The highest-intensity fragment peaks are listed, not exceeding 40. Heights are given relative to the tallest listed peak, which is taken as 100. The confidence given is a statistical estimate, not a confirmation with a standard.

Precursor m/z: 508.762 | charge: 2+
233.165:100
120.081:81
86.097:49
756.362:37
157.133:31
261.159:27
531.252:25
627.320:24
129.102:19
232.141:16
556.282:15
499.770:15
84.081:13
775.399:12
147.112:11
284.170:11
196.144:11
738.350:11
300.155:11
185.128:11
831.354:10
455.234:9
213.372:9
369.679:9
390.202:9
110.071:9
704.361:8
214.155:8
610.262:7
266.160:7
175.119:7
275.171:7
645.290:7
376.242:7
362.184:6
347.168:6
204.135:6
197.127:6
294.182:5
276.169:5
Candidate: FLEATGNHK (confidence 99%)
Chemical formula: C45H69N13O14; Calculated monoisotopic mass: 1015.5087 Da; Share of listed intensity explained: 65%; Backbone bonds with an ion: 6 of 8; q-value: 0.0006; Neutral mass: 1015.509 Da; Stretches of unproven order: F1-L2, G6-N7
Identified fragments: {"imm K-NH3": 84.081, "imm L/I": 86.097, "imm H": 110.071, "imm F": 120.081, "y1-H2O": 129.102, "y1": 147.112, "a2": 233.165, "b2": 261.159, "y2-H2O": 266.160, "y2": 284.170, "y7-H2O(2+)": 369.679, "b3": 390.202, "y4": 455.234, "y5": 556.282, "y6": 627.320, "y7-H2O": 738.350, "y7": 756.362}

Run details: Sample origin: Maribacter sp. MAR_2009_72. Enzyme used for proteolysis: trypsin. MS/MS on Q Exactive HF, fragmentation by HCD.